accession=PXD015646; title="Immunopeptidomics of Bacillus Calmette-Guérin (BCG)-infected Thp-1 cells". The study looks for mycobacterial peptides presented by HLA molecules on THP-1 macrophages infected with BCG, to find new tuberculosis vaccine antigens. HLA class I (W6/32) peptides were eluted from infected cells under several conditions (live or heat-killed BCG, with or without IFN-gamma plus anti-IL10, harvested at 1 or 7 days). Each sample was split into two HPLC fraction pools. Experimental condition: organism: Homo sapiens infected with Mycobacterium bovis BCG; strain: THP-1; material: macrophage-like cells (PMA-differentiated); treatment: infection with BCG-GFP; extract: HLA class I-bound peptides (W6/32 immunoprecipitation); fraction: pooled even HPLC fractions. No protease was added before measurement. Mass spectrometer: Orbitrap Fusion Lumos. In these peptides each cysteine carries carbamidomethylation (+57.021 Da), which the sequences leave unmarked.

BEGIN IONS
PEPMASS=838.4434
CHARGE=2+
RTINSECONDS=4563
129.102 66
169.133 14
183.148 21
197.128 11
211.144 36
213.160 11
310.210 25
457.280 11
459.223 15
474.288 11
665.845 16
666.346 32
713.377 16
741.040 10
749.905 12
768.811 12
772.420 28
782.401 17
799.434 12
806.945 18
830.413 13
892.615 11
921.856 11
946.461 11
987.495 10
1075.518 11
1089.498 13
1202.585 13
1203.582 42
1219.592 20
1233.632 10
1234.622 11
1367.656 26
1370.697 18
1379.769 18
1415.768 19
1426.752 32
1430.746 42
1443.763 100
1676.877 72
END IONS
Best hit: LPVFDNLM(+15.99)QQKLVD (0.95)
Modified residues: oxidation on M8
Formula: C75H122N18O23S
Calculated mass: 1674.8651 Da
Error: +4.3 ppm
Matched intensity: 44%
Residues the ladder does not order: L1-P2, D5-L7, V13-D14
Fragment ions:
- y4, 474.288
- y10, 1219.592
- b2, 211.144
- b3, 310.210
- b4, 457.280
- b7, 799.434
- b8, 946.461
- b10, 1202.585
- b11(2+), 665.845
- b12, 1443.763
- y6-17, 713.377
- b7-17, 782.401
- b12-64, 1379.769
- b12-17, 1426.752
- a2, 183.148
- a12, 1415.768
- internal PVFD, 459.223